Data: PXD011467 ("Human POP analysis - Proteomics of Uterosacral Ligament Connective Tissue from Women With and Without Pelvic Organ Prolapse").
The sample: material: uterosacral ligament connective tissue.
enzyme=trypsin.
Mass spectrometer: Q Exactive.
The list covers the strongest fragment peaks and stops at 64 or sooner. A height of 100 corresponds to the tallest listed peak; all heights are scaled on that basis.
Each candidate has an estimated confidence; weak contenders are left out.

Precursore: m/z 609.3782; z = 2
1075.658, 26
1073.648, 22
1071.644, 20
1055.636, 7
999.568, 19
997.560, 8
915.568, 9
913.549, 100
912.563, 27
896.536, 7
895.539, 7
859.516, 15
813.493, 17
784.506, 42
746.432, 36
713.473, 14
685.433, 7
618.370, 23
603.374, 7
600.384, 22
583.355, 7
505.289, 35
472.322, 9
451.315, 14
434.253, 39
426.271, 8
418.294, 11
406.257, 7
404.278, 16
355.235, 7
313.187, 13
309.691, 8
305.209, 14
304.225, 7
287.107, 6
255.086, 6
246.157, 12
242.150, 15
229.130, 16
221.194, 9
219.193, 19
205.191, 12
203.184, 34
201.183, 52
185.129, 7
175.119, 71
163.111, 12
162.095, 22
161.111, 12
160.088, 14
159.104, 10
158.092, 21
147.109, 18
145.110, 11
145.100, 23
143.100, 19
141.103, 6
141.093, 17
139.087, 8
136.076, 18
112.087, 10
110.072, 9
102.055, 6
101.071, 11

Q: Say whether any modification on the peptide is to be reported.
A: Yep: an iTRAQ 8-plex tag on the N-terminus.

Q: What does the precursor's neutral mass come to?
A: 1216.742 Da, calculated as (m/z − 1.00728) × 2.

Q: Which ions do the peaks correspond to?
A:
- Q immonium, 101.071
- E immonium, 102.055
- R-NH3 immonium, 112.087
- y1-NH3, 158.092
- y1, 175.119
- y2-NH3, 229.130
- y2, 246.157
- whole tag, 305.209
- internal AIQ, 313.187
- internal IQL, 355.235
- a1, 406.257
- internal AIQL, 426.271
- b1, 434.253
- y4, 472.322
- b2, 505.289
- y5-NH3, 583.355
- y5, 600.384
- b3, 618.370
- y6, 713.473
- b4, 746.432
- y7, 784.506
- b5, 859.516

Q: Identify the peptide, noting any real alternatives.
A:
1) (+304.21)-EAIQLIAR (confidence 0.99)

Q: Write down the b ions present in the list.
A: b1, b2, b3, b4 and b5.

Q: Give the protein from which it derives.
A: Phosphoglucomutase-1 (PGM1, P36871), residues 69 to 76.